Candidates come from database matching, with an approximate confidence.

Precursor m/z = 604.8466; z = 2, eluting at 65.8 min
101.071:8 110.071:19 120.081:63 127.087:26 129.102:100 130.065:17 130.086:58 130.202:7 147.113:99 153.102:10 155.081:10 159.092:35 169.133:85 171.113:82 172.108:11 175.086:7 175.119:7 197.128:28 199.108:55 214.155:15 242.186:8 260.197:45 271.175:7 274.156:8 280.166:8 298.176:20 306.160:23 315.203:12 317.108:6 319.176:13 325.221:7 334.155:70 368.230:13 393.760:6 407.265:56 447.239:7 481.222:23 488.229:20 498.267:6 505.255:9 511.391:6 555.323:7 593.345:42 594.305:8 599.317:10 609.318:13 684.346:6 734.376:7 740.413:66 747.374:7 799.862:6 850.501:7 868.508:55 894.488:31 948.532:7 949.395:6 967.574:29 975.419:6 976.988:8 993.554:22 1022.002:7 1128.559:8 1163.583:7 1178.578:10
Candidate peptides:
1. [+43.0058]-TPVKFWFLK, 0.99
Formula: C62H89N13O12 | Mass error: +2.7 ppm | Matched intensity: 49% | Backbone bonds with an ion: 7 of 8 | From protein: UDP-glucose:glycoprotein glucosyltransferase 1 (UGGT1, Q9NYU2) | Protein's organism: Homo sapiens | Precursor neutral mass: 1207.679 Da | Order taken from the database: T1-P2
Peak labels:
| m/z | ion |
|---|---|
| 120.081 | imm(F) |
| 129.102 | y1-H2O |
| 130.086 | y1-NH3 |
| 147.113 | y1 |
| 159.092 | imm(W) |
| 242.186 | y2-H2O |
| 260.197 | y2 |
| 325.221 | internal-PVK |
| 407.265 | y3 |
| 447.239 | internal-WFL |
| 481.222 | internal-FWF |
| 593.345 | y4 |
| 594.305 | internal-FWFL |
| 599.317 | b5-NH3 |
| 609.318 | internal-KFWF |
| 740.413 | y5 |
| 868.508 | y6 |
| 967.574 | y7 |

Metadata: The sample comes from Homo sapiens. Sample conditions: clinical group: histologically normal; time: adult; material: CD4+ T cells; extract: SDS-PAGE gel protein fractionation; method: gel fractionation, LTQ Orbitrap Velos; fraction: 38. The protein sample was treated with trypsin for digestion. Which fragmentation method? HCD.